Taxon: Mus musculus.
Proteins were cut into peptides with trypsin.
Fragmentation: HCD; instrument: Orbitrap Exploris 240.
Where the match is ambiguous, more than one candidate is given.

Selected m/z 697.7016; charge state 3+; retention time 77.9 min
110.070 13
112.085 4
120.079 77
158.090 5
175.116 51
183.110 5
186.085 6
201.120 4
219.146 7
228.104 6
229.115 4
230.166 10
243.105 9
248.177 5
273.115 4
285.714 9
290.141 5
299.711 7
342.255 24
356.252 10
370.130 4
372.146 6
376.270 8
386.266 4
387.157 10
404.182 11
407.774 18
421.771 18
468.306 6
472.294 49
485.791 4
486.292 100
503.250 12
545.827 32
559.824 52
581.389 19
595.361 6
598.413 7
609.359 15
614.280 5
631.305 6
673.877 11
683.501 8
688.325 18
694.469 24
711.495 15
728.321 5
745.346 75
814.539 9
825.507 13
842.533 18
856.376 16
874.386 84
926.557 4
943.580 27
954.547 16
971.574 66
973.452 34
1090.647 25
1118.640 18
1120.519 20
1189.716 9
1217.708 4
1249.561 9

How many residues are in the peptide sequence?
A total of 16 residues.

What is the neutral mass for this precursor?
The calculation (m/z − 1.00728) × 3 returns 2090.083 Da.

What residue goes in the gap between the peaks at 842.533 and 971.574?
Gap 129.041: glutamate (E), residue mass 129.043.

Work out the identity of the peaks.
y1 +R 175.116
y2 +D 290.141
y3 +N 404.182
y4 +V 503.250
y5 +Q 631.305
y6 +G 688.325
y7 +G 745.346
y8 +E 874.386
y9 +V 973.452
y10 +F 1120.519
y11 +E 1249.561
b1 +[+229.1629]-R 386.266
b3 +VL 598.413
b3++ 299.711
b4 +L 711.495
b4++ 356.252
b5 +M 842.533
b5++ 421.771
b6 +E 971.574
b6++ 486.292
b7 +F 1118.640
b7++ 559.824
b8 +V 1217.708
b8++ 609.359
b9++ +E 673.877
y1-NH3 158.090
y2-NH3 273.115
y3-NH3 387.157
y5-NH3 614.280
y7-NH3 728.321
y8-H2O 856.376
b2-NH3 468.306
b3-NH3 581.389
b4-NH3 694.469
b5-NH3 825.507
b6-NH3 954.547
a4 683.501
a5 814.539
a6 943.580
a7 1090.647
a8 1189.716
internal-GQ 186.085
internal-VE-CO 201.120
internal-VE 229.115
internal-GGQ 243.105
internal-EGGQ 372.146
Imm-R-NH3 112.085
Imm-F 120.079
intact tag 230.166

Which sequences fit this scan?
[+229.1629]-RVLLMEFVEGGQVNDR - high

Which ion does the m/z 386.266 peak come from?
You are looking at b1 at m/z 386.266, which corresponds to the first residue (R), charge 1+.

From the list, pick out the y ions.
y1, y2, y3, y4, y5, y6, y7, y8, y9, y10 and y11.

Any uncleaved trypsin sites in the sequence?
Total missed: 1 (after R1).

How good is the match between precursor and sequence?
Compared with the calculated m/z (697.7121), the error amounts to -15.1 ppm.